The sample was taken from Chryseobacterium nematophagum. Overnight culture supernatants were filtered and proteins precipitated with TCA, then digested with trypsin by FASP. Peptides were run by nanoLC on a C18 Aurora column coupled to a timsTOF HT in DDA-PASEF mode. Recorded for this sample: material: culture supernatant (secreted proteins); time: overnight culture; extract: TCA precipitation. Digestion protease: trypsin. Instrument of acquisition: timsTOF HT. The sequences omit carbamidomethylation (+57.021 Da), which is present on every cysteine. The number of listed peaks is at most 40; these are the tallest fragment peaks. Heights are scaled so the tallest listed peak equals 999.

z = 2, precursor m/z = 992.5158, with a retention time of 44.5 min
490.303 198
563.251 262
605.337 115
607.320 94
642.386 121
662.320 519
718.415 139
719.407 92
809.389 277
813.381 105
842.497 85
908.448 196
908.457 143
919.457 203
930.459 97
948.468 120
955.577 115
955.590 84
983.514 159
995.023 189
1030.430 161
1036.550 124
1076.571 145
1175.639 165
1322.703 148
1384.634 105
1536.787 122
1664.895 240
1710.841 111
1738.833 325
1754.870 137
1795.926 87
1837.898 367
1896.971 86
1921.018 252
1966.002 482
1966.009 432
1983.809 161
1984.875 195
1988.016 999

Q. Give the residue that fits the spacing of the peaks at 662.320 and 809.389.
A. Spacing 147.069 -> phenylalanine (F), residue mass 147.068.

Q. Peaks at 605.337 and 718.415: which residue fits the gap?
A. gap=113.078; residue=leucine or isoleucine (L/I); residue mass=113.084

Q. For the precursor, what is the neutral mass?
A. A neutral mass of 1983.017 Da follows from (m/z − 1.00728) × 2.

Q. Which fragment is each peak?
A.
y4	490.303
y5 +D	605.337
y6 +I	718.415
y8 +DD	948.468
y9 +K	1076.571
y10 +V	1175.639
y11 +F	1322.703
y13 +DV	1536.787
y14 +K	1664.895
y15 +M	1795.926
y16 +T	1896.971
b5	563.251
b6 +V	662.320
b7 +F	809.389
b8 +V	908.457
b9 +K	1036.550
b14²⁺	813.381
b15 +L	1738.833
b16 +V	1837.898
b16²⁺	919.457
y8-H2O	930.459
a15	1710.841
prec-H2O²⁺	983.514

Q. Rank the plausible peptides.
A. STMKDVFVKDDIDMLVK (prob. 99%)
Probably mixed in: KATIDLSIIPM(+15.99)TCGSSFK (2+, m/z 993.01): b6 642.386, b8 842.497, b9 955.577, y9 1030.430